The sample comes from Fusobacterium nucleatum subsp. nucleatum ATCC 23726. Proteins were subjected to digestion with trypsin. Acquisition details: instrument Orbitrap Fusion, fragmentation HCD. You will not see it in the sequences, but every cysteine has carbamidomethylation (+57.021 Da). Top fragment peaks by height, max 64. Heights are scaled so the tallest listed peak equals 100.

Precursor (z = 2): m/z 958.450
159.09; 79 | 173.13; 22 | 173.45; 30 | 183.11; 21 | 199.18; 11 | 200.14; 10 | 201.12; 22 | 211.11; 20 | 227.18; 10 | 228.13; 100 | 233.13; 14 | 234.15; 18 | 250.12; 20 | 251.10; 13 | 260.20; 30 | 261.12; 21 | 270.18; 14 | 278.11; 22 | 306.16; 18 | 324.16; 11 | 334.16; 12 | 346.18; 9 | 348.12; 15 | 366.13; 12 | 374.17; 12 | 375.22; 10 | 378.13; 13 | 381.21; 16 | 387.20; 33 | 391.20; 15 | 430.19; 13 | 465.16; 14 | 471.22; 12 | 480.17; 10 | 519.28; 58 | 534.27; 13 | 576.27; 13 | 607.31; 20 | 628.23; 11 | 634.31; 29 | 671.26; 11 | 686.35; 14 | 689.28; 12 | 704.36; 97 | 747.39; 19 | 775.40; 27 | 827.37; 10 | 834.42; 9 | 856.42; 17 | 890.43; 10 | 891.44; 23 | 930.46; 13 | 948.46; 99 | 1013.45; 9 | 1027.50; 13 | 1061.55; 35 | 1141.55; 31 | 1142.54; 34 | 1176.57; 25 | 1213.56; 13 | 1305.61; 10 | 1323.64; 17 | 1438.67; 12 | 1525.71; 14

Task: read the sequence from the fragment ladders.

Precursor m/z = 958.450, charge = 2+, neutral mass = 1914.885 Da.

y ladder, starting at 19.018 for water plus a proton, read from the C-terminus:
y2 260.20: +241.18 = a gap that could be K + L/I
y3 375.22: +115.02 = D
y5 519.28: +144.06 = a gap that could be G + S
y6 634.31: +115.03 = D
y7 747.39: +113.08 = L/I
y8 834.42: +87.03 = S
y9 891.44: +57.02 = G
y10 948.46: +57.02 = G
y11 1061.55: +113.09 = L/I
y12 1176.57: +115.02 = D
y13 1323.64: +147.07 = F
y14 1438.67: +115.03 = D
y15 1525.71: +87.04 = S
Gap from the last y ion to MH+: 390.18 = a gap that this step does not resolve

Here is the b series, read from the N-terminus and starting from a proton (1.007):
b2 228.13: +227.12 = a gap that could be A + R, or L/I + N, or Q + V
b3 391.20: +163.07 = Y

That gives {227.12}YSDFDLGGSLD{144.06}D{241.18}; these steps do not settle the rest. Mass does not tell L from I, so L stands for either.

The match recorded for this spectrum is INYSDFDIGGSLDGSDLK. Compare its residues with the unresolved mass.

227.12 = IN (calculated 227.127)
144.06 = GS (calculated 144.053)
241.18 = LK (calculated 241.179)
Calculated mass 1914.885 Da; observed 1914.885 Da.

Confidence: almost certain
Fragment matches: 200.14 a2; 211.11 b2-NH3; 228.13 b2; 260.20 y2; 348.12 internal-YSD-H2O; 366.13 internal-YSD; 374.17 b3-NH3; 375.22 y3; 378.13 internal-DFD; 391.20 b3; 465.16 internal-SDFD; 480.17 internal-NYSD; 519.28 y5; 634.31 y6; 747.39 y7; 834.42 y8; 891.44 y9; 930.46 y10-H2O; 948.46 y10; 1061.55 y11; 1176.57 y12; 1323.64 y13; 1438.67 y14; 1525.71 y15